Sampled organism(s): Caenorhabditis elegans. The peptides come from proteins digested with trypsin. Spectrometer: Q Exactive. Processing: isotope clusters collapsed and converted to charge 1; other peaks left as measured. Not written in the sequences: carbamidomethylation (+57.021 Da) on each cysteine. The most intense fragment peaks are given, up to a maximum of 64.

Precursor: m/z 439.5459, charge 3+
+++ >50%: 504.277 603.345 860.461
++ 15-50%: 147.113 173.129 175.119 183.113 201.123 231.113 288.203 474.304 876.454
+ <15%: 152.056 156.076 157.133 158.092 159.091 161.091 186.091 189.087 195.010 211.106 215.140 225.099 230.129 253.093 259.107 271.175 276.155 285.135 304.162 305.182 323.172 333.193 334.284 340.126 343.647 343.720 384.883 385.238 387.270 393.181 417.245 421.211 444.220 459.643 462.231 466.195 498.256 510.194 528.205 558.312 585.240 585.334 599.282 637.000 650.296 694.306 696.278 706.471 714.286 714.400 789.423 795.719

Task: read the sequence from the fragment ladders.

Given a precursor m/z of 439.5459 and a charge of 3+, the neutral mass equals 1315.616 Da.

The y-ion series, read from the C-terminus, with a start of 19.018 (water plus a proton):
y1 175.119: +156.101 = R
y2 304.162: +129.043 = E
y3 417.245: +113.083 = L/I
y4 504.277: +87.032 = S
y5 603.345: +99.068 = V
y6 789.423: +186.078 = W
y7 876.454: +87.031 = S
Intact peptide (MH+) less the final y ion: 440.17 = an open gap

Starting from a proton (1.007), the b series reads from the N-terminus:
b2 189.087: +188.080 = a gap (could be G + M, or S + T, in either order)
b? 528.205: +339.118 = an open gap
b? 714.286: +186.081 = W

Between the cleavages of b 189.087 and y 876.454, by the precursor mass: 252.09 = a gap (could be D + H, in either order)

These singly charged ions give only part of the sequence: (188.080 Da)(252.09 Da)SWVSLER. Any L could be I.

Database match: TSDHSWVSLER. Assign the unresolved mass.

188.080 Da is TS, whose residues add up to 188.080.
252.09 Da is DH, whose residues add up to 252.086.
Peptide mass: 1315.616 Da (calculated).

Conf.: almost certain, 99%
Annotated peaks: y1-NH3 at 158.092, W immonium at 159.091, a2 at 161.091, int. SL-CO at 173.129, y1 at 175.119, int. SL-H2O at 183.113, b2 at 189.087, int. SL at 201.123, int. HS at 225.099, int. DH at 253.093, y2 at 304.162, int. SDH at 340.126, y3 at 417.245, y8-H2O^2 at 498.256, y4 at 504.277, b5-H2O at 510.194, b5 at 528.205, y5-H2O at 585.334, y10-H2O^2 at 599.282, y5 at 603.345, b6-H2O at 696.278, b6 at 714.286, y6 at 789.423, y7 at 876.454